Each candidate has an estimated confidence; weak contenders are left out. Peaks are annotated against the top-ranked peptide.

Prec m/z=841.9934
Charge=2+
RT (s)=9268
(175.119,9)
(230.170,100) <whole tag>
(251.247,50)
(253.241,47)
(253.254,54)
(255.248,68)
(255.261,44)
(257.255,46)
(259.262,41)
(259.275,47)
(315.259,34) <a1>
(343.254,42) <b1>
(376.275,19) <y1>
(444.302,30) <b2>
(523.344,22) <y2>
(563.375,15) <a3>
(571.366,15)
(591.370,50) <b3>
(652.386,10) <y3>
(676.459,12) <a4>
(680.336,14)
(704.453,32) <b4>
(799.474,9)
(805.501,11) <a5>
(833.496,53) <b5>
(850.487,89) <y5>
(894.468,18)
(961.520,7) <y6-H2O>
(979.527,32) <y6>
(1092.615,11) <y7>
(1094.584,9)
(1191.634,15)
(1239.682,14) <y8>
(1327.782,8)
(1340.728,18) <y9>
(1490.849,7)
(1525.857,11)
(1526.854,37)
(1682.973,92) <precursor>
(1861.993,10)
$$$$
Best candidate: [TMT6plex]-LTFIEPTEFK[TMT6plex]
Assignment confidence: high, 99%
Also possible: none
Elemental formula: C75[13C]8H129N13[15N]2O21
Theoretical neutral mass: 1681.9697 Da
Precursor error: +1.5 ppm
Cleavages seen: 8 of 9
Measured neutral mass: 1681.972 Da

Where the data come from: The biological source of the sample is Mytilus galloprovincialis. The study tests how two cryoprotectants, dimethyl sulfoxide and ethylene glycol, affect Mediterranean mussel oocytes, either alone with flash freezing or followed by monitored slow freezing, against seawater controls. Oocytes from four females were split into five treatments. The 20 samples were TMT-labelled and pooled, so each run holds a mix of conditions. Sample conditions: material: oocytes; multiplexed conditions: seawater control, DMSO 1.5 M, ethylene glycol 1.5 M, each cryoprotectant with flash freezing or monitored slow freezing; fraction: 6. Protease: trypsin. Instrument for these spectra: LTQ Orbitrap Elite.